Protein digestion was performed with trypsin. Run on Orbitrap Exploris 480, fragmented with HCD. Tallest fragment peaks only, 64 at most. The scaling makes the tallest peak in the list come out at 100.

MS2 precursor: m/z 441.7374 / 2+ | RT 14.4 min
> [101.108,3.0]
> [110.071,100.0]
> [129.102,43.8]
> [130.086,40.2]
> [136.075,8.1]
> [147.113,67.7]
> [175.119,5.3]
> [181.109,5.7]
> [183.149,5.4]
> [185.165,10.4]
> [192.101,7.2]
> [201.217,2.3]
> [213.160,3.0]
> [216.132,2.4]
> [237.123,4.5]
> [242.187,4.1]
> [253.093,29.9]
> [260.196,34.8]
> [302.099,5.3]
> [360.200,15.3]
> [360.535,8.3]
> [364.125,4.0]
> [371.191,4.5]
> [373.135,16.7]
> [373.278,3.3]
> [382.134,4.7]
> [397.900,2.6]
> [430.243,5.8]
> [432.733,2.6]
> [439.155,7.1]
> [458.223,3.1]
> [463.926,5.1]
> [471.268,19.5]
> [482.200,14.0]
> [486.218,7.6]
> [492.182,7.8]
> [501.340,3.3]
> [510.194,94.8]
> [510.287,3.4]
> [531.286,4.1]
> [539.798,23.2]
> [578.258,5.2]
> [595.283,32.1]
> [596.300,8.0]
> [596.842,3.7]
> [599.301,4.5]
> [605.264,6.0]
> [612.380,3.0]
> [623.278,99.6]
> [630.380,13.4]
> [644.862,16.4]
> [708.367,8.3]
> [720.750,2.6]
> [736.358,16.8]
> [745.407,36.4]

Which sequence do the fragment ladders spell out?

The precursor at m/z 441.7374 with charge 2+ has a neutral mass of 881.460 Da.

From the C-terminus, the y series, with water plus one proton (19.018) as its origin:
y1 147.113: +128.095 = K
y2 260.196: +113.083 = L/I
y3 373.278: +113.082 = L/I
y 501.340: +128.062 = a gap that may be Q, or A + G (this step gives no order)
y 630.380: +129.040 = E
y 745.407: +115.027 = D
From the last y ion to the intact peptide (MH+): 137.06 = H

b series (read from the N-terminus; start 1.007, a proton):
b2 253.093: +252.086 = a gap that may be D + H (this step gives no order)
b3 382.134: +129.041 = E
b4 439.155: +57.021 = G
b5 510.194: +71.039 = A
b6 623.278: +113.084 = L/I
b7 736.358: +113.080 = L/I
Step from the last b ion to MH+ less water: 128.10 = K

Match: HDEGAILK, calculated mass 881.461 Da. The masses do not tell L from I, so that choice is not read from the ladders.

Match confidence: 99%
Fragment ions: 110.07: imm. H, 623.28: b6, 510.19: b5, 147.11: y1, 129.10: y1-H2O, 130.09: y1-NH3, 745.41: y7, 260.20: y2, 595.28: a6, 253.09: b2, 736.36: b7, 373.14: DEGA internal, 482.20: a5, 630.38: y6, 708.37: a7, 492.18: b5-H2O, 439.16: b4, 605.26: b6-H2O, 302.10: DEG internal, 382.13: b3, 371.19: EGAI internal, 242.19: y2-H2O, 364.13: b3-H2O, 501.34: y5, 373.28: y3, 101.11: imm. K, 432.73: parent-H2O++